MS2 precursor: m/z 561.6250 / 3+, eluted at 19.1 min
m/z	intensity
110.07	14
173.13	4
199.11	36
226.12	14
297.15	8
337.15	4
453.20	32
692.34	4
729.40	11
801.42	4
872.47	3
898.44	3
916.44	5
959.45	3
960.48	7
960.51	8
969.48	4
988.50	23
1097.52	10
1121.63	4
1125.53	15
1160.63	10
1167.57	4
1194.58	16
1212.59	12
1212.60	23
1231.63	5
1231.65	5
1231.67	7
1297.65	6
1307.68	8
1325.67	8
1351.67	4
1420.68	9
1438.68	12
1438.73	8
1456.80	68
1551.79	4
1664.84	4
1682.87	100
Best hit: PEPQAPGRYFAHSIL
Match probability: 0.90
Calculated mass: 1681.8576 Da
Intensity explained: 50%
Fragment assignments:
ion	m/z
parent	1682.87
y13	1456.80
a2	199.11
immonium H	110.07
b13	1438.68
y10	1160.63
b13-H2O	1420.68
y11	1231.65
b14	1551.79
b12	1351.67

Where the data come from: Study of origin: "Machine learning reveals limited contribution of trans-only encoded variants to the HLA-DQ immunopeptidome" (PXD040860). The analysed material came from Homo sapiens. Sample conditions: run type: fraction series; strain: IHW09072; material: HLA-homozygous B lymphoblastoid cells; medium: RPMI with 15% fetal bovine serum and sodium pyruvate; extract: HLA-DQ-bound peptides (SPVL3 antibody affinity eluate); fraction: RP-HPLC fraction 22. Enzyme field: none; sample not digested. Spectrometer: TripleTOF 5600.